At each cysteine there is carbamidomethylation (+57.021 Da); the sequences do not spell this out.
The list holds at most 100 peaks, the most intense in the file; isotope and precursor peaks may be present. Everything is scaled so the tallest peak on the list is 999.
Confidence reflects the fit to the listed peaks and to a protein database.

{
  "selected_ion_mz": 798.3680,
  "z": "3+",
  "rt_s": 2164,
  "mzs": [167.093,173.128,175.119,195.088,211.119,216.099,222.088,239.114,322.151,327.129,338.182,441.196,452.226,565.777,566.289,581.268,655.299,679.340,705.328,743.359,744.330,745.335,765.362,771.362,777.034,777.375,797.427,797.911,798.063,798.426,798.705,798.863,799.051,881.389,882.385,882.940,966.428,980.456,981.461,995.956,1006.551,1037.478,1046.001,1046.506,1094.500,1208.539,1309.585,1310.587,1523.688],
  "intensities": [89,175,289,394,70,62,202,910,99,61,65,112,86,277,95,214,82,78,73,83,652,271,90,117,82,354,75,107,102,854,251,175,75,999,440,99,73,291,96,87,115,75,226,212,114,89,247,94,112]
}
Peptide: THM[+15.9949]QDLKDVTNNVHYENYR 0.99
Formula: C101H153N31O35S | Monoisotopic mass: 2392.0866 Da | Precursor mass error: -1.9 ppm | Backbone bonds with an ion: 13 of 18 | Source protein: Septin-7 (DPMN_193082, A0A9D3Y618) | Position in protein: 354-372 | Measured neutral mass: 2392.082 Da | Residues whose order the peaks leave open: T1-H2, M3-D5, L6-K7, D8-V9
Labelled peaks: {"881.389": "y6", "239.114": "b2", "744.330": "y5", "882.385": "y6 iso1", "980.456": "y7", "175.119": "y1", "745.335": "y5 iso1", "1309.585": "y10", "581.268": "y4", "1094.500": "y8", "441.196": "y6^2", "1523.688": "y12", "322.151": "b3-CH4SO", "882.940": "y14^2", "981.461": "y7 iso1", "1310.587": "y10 iso1", "1208.539": "y9", "995.956": "y16-NH3^2", "452.226": "y3", "777.034": "precursor-CH4SO^3", "655.299": "y10^2", "211.119": "a2", "338.182": "y2", "216.099": "TN internal"}

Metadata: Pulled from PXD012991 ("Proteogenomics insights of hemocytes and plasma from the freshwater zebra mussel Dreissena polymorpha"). Taxonomy: Dreissena polymorpha. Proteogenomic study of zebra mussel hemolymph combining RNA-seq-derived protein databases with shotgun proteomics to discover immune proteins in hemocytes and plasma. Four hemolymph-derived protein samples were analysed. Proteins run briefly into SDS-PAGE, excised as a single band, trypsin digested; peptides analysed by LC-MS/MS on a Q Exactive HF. Proteins were proteolysed with trypsin.